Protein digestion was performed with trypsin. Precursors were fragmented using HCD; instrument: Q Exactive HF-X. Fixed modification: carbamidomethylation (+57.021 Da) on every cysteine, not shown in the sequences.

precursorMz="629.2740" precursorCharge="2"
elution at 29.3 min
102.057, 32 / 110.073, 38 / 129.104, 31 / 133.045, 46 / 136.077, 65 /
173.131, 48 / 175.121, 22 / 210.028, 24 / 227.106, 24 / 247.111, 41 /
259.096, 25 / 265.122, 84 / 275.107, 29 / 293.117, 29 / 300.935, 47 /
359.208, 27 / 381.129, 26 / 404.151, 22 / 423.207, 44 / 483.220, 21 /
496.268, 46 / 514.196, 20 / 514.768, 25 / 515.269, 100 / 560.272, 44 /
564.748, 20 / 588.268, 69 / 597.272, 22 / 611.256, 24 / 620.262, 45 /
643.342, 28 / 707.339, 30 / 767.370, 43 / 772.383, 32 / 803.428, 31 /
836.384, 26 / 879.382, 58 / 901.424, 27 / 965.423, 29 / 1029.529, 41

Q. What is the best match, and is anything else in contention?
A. EYEEFHTM[Oxidation]R (prob. 0.99)

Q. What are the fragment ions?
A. 175.121 is y1 | 423.207 is y3 | 560.272 is y4 | 707.339 is y5 | 836.384 is y6 | 965.423 is y7 | 483.220 is y7 2+ | 564.748 is y8 2+ | 293.117 is b2 | 359.208 is y3-CH4SO | 496.268 is y4-CH4SO | 643.342 is y5-CH4SO | 772.383 is y6-CH4SO | 901.424 is y7-CH4SO | 275.107 is b2-H2O | 404.151 is b3-H2O | 102.057 is a1 | 265.122 is a2 | 597.272 is precursor-CH4SO 2+ | 620.262 is precursor-H2O 2+ | 110.073 is H immonium | 136.077 is Y immonium

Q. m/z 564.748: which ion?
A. m/z 564.748: y8 2+, the last 8 residues (YEEFHTMR), charge 2+.

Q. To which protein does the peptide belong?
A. Putative phosphoglycerate mutase (BTBSAS_60053, A0A2X0Q2N4, Brochothrix thermosphacta), residues 102 to 110; it is shared, with other genes numbering 1.

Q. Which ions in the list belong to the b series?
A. b2.

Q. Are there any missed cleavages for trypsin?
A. Missed cleavages: none.